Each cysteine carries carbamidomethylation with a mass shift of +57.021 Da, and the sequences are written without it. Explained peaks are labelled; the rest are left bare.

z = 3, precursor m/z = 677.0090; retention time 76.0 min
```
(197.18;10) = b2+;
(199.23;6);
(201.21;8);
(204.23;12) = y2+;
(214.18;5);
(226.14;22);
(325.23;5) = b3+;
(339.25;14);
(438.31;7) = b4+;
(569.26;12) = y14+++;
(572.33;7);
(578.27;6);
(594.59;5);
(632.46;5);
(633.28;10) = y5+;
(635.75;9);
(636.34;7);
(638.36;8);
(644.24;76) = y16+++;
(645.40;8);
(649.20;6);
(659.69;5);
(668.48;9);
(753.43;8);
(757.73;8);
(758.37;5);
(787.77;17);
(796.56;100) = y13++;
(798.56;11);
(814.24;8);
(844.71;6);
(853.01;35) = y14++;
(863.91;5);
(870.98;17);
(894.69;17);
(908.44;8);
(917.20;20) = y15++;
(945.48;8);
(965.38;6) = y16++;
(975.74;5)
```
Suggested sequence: VPQLPITNFN(deam)RDWQDGK, probability 0.45 or VPQLPITN(deam)FNRDWQDGK, probability 0.40 or something else, probability 0.15
Same sequence; the site is what is uncertain.
From protein: Filamin-C (Flnc, Q8VHX6) | Position in protein: 174-190

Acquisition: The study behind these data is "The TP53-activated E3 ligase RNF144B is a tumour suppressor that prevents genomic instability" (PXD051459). The sample material stems from Mus musculus. Conditions of this sample: material: oncogene-expressing (E1A, HRas G12V) mouse embryonic fibroblasts; genotype: control shRNA (Renilla); medium: DMEM with 10% FBS. Digestion of the proteins employed trypsin. Instrument used: Orbitrap Eclipse. Fragmentation used: HCD. Fragments were measured at unit resolution, so match them within 0.5 m/z.